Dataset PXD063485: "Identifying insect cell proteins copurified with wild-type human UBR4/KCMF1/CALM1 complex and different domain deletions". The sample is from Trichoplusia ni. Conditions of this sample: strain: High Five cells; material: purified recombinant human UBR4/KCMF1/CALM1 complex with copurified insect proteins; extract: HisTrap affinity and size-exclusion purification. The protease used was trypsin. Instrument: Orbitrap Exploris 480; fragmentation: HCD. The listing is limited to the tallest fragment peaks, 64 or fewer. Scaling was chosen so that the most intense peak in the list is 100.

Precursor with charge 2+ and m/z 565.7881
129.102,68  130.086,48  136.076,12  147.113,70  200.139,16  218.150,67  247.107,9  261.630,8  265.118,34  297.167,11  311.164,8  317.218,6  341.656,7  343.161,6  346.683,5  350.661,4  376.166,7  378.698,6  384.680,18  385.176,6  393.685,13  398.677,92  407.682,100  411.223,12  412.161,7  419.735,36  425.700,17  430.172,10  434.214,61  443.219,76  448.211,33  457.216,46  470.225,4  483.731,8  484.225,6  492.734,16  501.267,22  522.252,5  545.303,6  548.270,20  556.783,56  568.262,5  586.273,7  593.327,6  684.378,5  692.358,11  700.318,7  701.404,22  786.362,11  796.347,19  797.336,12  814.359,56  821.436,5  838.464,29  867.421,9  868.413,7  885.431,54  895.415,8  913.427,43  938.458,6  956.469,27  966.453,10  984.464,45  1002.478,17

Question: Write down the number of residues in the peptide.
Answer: 9 residues in total.

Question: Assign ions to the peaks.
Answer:
147.113: y1
218.150: y2
317.218: y3
545.303: y5
701.404: y6
838.464: y7
419.735: y7++
501.267: y8++
430.172: b3
586.273: b4
700.318: b5
350.661: b5++
814.359: b6
407.682: b6++
913.427: b7
457.216: b7++
984.464: b8
492.734: b8++
129.102: y1-H2O
130.086: y1-NH3
200.139: y2-H2O
684.378: y6-NH3
821.436: y7-NH3
411.223: y7-NH3++
412.161: b3-H2O
568.262: b4-H2O
341.656: b5-H2O++
796.347: b6-H2O
797.336: b6-NH3
398.677: b6-H2O++
895.415: b7-H2O
448.211: b7-H2O++
966.453: b8-H2O
483.731: b8-H2O++
484.225: b8-NH3++
265.118: a2
786.362: a6
885.431: a7
956.469: a8
556.783: precursor-H2O++
522.252: int(HRNN)
136.076: Imm-Y

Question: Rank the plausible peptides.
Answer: EYHRNNVAK, probability 99%

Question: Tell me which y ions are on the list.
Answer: y1, y2, y3, y5, y6, y7 and y8.